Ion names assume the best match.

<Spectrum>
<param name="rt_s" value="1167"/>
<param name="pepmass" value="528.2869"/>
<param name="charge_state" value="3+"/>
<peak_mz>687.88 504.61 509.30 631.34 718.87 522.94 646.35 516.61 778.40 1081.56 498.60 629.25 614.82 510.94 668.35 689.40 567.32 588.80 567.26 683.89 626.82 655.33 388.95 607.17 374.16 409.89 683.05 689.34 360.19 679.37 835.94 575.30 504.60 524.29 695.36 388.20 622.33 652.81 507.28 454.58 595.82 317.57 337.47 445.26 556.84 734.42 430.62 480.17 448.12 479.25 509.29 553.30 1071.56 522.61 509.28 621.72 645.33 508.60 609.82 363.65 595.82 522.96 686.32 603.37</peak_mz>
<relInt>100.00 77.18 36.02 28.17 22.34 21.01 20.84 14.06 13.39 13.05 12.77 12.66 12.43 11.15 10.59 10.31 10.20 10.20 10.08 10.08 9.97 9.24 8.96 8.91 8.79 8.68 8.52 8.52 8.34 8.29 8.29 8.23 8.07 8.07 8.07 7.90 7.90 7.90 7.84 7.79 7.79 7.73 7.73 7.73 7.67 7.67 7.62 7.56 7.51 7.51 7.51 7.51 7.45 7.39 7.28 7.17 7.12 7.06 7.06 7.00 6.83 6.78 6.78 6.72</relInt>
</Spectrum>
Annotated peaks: {"y6^2+": 445.26, "y11^3+": 504.61, "y7^2+": 509.29, "parent-NH3^3+": 522.61, "y4-NH3": 553.30, "b9^2+": 588.80, "y9-H2O^2+": 622.33, "y9^2+": 631.34, "b10^2+": 645.33, "y10-NH3^2+": 679.37, "y10^2+": 687.88, "b11^2+": 718.87}
First choice: AHLEDKYRYLFK
Posterior probability: 0.99
Elemental formula: C75H111N19O19
Precursor error: +5.4 ppm
Explained intensity: 36%
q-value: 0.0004
Neutral mass: 1581.839 Da
Stretches of unproven order: E4-D5, Y7-Y9

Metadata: The biological source of the sample is Mus musculus. Experimental condition: material: liver; extract: endogenous peptide extract. Enzyme field: none; sample not digested. Instrument used: timsTOF HT.